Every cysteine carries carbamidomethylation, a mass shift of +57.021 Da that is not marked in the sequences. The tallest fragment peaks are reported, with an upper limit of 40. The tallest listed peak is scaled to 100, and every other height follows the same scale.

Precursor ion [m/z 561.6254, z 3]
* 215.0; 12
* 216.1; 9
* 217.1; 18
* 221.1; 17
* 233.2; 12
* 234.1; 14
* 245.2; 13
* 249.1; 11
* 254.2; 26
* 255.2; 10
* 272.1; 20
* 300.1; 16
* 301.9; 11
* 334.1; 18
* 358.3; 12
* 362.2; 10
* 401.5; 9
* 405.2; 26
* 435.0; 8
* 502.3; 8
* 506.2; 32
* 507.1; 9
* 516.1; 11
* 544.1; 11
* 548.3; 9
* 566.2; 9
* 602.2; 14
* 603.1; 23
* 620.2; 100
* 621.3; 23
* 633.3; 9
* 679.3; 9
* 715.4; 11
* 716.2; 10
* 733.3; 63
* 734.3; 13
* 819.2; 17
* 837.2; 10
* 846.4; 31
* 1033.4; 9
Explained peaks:
234.1: y2
405.2: y4
506.2: y5
620.2: y6
733.3: y7
846.4: y8
272.1: b3
837.2: b7
217.1: y2-17
602.2: y6-18
715.4: y7-18
358.3: y7-18^2
633.3: b6-18
507.1: y5+i
621.3: y6+i
734.3: y7+i
First choice: GTIMTFWLINTGNSK
Confidence in the match: 99%
Mods: none
Elemental formula: C76H119N19O22S
Calculated monoisotopic mass: 1681.8498 Da
Error: +2.7 ppm
Share of listed intensity explained: 58%
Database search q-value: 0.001
From protein: Uncharacterized protein YybN (yybN, P37490)
Position in protein: 76-90
Organism: Bacillus subtilis
Observed mass: 1681.854 Da

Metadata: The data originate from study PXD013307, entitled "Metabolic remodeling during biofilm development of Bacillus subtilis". Species sampled: Bacillus subtilis subsp. subtilis NCIB 3610 = ATCC 6051 = DSM 10. Protease used: trypsin. The technique used to fragment the peptides was HCD. MS2 resolution: low (0.5 m/z tolerance).